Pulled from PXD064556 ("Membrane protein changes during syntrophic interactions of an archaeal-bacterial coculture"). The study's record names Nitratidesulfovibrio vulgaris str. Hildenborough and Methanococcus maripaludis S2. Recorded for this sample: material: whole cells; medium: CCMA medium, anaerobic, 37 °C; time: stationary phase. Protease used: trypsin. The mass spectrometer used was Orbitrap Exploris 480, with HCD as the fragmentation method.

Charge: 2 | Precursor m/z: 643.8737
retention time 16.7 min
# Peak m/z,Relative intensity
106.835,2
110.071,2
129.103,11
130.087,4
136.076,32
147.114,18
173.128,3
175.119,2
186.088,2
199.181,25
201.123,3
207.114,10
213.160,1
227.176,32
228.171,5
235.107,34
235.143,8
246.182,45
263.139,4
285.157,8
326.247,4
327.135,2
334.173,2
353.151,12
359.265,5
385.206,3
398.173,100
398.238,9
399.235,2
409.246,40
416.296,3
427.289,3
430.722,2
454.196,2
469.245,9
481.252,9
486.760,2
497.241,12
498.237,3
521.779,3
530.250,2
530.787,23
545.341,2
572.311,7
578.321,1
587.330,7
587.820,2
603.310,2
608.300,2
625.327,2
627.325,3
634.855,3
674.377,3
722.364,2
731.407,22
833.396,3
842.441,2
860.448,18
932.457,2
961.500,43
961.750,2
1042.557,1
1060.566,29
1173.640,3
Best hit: LLVTEGEEIRK - very high, 99%
Modified residues: none
Elemental formula: C56H99N15O19
Theoretical neutral mass: 1285.7242 Da
Precursor error: +6.7 ppm
Matched intensity: 41%
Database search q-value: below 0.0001
From protein: DNA-directed RNA polymerase subunit beta' (rpoC, Q727C6)
Position in protein: 998-1008
Species: Nitratidesulfovibrio vulgaris
Precursor neutral mass: 1285.733 Da
Annotated peaks: y1 147.11 | y3 416.30 | y4 545.34 | y5 674.38 | y6 731.41 | y7 860.45 | y7++ 430.72 | y8 961.50 | y8++ 481.25 | y9 1060.57 | y9++ 530.79 | y10 1173.64 | y10++ 587.33 | b2 227.18 | b3 326.25 | b4 427.29 | y1-H2O 129.10 | y1-NH3 130.09 | y7-H2O 842.44 | y9-H2O 1042.56 | y9-H2O++ 521.78 | y10-H2O++ 578.32 | a2 199.18 | precursor-H2O++ 634.86 | EIR internal 399.24